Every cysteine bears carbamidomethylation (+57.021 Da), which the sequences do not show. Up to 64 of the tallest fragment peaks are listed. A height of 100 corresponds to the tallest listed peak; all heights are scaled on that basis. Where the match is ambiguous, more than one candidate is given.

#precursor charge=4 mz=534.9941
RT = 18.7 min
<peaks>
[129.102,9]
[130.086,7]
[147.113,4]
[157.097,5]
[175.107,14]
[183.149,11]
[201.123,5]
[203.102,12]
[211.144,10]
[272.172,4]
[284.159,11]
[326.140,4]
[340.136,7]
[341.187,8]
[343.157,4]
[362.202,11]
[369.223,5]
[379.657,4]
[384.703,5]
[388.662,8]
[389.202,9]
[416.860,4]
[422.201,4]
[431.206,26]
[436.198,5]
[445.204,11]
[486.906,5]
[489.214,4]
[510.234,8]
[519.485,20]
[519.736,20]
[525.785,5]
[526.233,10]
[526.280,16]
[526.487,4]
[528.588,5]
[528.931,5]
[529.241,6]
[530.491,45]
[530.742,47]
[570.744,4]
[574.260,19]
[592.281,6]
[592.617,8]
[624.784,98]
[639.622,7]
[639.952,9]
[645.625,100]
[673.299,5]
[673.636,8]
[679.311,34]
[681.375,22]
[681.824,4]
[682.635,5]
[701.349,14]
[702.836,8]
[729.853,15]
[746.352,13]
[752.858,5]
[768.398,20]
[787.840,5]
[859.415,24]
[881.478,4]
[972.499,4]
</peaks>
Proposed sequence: TTCRCPLTQERPCDTGGK
Certainty: very high
Also possible: -
Formula: C83H141N29O31S3; Calculated mass: 2135.9510 Da; Precursor mass error: -1.8 ppm; Intensity explained: 59%
Marked peaks: [(129.10, "y1-H2O"), (130.09, "y1-NH3"), (147.11, "y1"), (175.11, "a2"), (183.15, "int PL-CO"), (203.10, "b2"), (211.14, "int PL"), (340.14, "b5 2+"), (362.20, "y4"), (379.66, "b6-H2O 2+"), (388.66, "b6 2+"), (416.86, "y11 3+"), (436.20, "b7-H2O 2+"), (445.20, "b7 2+"), (486.91, "y13 3+"), (510.23, "y9 2+"), (530.49, "p-H2O 4+"), (530.74, "p-NH3 4+"), (574.26, "y10 2+"), (592.28, "y15 3+"), (592.62, "y15 3+ isotope"), (624.78, "y11 2+"), (645.63, "y16 3+"), (679.31, "y17 3+"), (729.85, "y13 2+")]

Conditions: MS/MS fragmentation: HCD. Origin: chemical peptide synthesis.